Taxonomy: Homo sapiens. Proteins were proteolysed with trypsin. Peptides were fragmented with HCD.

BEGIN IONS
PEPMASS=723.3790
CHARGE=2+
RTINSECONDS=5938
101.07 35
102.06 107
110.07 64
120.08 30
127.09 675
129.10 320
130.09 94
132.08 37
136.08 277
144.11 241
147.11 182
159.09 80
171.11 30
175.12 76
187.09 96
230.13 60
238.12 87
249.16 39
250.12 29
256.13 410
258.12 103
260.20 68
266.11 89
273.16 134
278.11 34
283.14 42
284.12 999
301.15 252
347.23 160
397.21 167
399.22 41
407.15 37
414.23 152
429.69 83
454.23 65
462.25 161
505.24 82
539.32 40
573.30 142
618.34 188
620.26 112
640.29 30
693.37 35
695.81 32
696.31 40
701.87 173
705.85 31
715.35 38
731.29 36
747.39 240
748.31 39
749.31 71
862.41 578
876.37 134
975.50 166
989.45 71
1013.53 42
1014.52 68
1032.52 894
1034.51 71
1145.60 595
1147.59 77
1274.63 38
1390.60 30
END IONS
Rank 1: [Carbamyl]-KELGLDEGVDSLK, 0.95
Modified residues: carbamylation on the N-terminus; Formula: C61H104N16O24; Precursor error: +1.7 ppm; Backbone bonds with an ion: 10 of 12; Measured neutral mass: 1444.743 Da; Order not shown by the fragments: K1-E2, G8-V9
Peak assignments:
  102.06 Imm-E
  129.10 y1-H2O
  130.09 y1-NH3
  144.11 a1
  147.11 y1
  171.11 internal LG
  260.20 y2
  273.16 a2
  283.14 b2-H2O
  284.12 b2-NH3
  301.15 b2
  347.23 y3
  397.21 b3-NH3
  399.22 internal LGLD
  414.23 b3
  454.23 b4-NH3
  462.25 y4
  573.30 y11²⁺
  618.34 y6
  747.39 y7
  862.41 y8
  975.50 y9
  1032.52 y10
  1145.60 y11